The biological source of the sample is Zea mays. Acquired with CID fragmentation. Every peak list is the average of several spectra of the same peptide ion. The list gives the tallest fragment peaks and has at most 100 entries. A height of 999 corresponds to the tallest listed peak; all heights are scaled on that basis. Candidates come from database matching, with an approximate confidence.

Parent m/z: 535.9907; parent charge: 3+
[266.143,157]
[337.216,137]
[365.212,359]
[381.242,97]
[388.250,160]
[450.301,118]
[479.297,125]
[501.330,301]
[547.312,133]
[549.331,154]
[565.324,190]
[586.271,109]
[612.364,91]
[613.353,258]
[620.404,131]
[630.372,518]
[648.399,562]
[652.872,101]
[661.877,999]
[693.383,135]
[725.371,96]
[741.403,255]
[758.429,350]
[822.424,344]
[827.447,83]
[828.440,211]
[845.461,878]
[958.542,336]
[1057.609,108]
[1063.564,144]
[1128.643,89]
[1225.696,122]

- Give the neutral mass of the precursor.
  1604.950 Da, calculated as (m/z − 1.00728) × 3.

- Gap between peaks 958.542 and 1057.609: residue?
  The observed gap, 99.067, agrees with the residue mass of valine (V), 99.068.

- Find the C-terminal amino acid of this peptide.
  Lysine, i.e. K.

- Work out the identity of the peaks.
  388.25 y3 +QIK, 501.33 y4 +L, 630.37 y5 +E, 758.43 y6 +Q, 845.46 y7 +S, 958.54 y8 +L, 1057.61 y9 +V, 1128.64 y10 +A, 1225.70 y11 +P, 613.35 y11++, 661.88 y12++ +P, 381.24 b4, 549.33 b6 +PA, 648.40 b7 +V, 612.36 y5-H2O, 741.40 y6-NH3, 827.45 y7-H2O, 828.44 y7-NH3, 652.87 y12-H2O++, 620.40 a7, 266.14 int(PPA), 365.21 int(PPAV), 565.32 int(PPAVLS)

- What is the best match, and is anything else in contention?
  {"GLLPPAVLSQELQIK": "very strong"}

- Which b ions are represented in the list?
  b4, b6 and b7.